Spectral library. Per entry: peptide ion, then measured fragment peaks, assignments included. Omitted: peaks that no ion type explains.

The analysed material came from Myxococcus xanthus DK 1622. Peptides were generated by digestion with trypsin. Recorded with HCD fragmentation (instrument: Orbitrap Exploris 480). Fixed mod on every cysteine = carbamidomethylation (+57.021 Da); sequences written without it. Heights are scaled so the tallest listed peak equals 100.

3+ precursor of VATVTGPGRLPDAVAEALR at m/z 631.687
254.150	18	b3-H2O
272.160	14	b3
353.218	8	b4-H2O
355.200	3	int(VTGP)
359.242	3	y3
454.272	3	b5-H2O
471.260	3	y9²⁺
488.286	4	y4
559.324	8	y5
625.697	7	p-H2O³⁺
658.395	3	y6
682.885	30	y13²⁺
711.398	58	y14²⁺
729.426	9	y7
753.420	4	y15-NH3²⁺
761.921	100	y15²⁺
811.456	21	y16²⁺
861.981	34	y17²⁺
897.496	9	y18²⁺
941.515	5	y9
Estimated confidence: confident, 99%

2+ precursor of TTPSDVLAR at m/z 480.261
300.120	4	int(PSD)
359.241	6	y3
370.208	4	y7-H2O²⁺
379.214	100	y7²⁺
399.190	2	int(PSDV)
458.309	11	y4
573.336	20	y5
660.368	42	y6
739.412	2	y7-H2O
757.421	91	y7
Estimated confidence: confident, 99%